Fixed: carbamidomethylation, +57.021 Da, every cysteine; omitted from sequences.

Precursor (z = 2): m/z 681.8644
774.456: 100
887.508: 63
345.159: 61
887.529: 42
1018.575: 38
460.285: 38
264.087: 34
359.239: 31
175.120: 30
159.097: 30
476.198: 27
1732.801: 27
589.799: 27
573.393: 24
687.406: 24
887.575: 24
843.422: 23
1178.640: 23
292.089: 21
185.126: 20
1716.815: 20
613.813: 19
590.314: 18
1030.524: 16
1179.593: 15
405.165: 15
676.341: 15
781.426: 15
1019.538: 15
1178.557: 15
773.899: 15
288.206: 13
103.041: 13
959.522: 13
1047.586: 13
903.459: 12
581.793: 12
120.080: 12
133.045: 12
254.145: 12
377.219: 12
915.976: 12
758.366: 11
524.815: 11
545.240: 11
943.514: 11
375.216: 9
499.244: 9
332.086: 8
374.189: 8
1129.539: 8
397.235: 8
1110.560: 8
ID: ALCMLSNITAIR
Confidence in the match: 99%
Lower-ranked matches: none
Formula: C57H103N17O17S2 | Error: -1.2 ppm | Share of listed intensity explained: 43% | Precursor neutral mass: 1361.714 Da
Fragment matches: y7 774.456, b3 345.159, y8 887.529, y9 1018.575, y4 460.285, y3 359.239, y1 175.120, b4 476.198, y10++ 589.799, y6 687.406, b2 185.126, LCM internal 405.165, y2 288.206, b8 903.459

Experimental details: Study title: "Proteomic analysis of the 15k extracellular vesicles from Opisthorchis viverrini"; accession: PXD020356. The sample was prepared from Opisthorchis viverrini. Enzyme: trypsin. The instrument was TripleTOF 6600.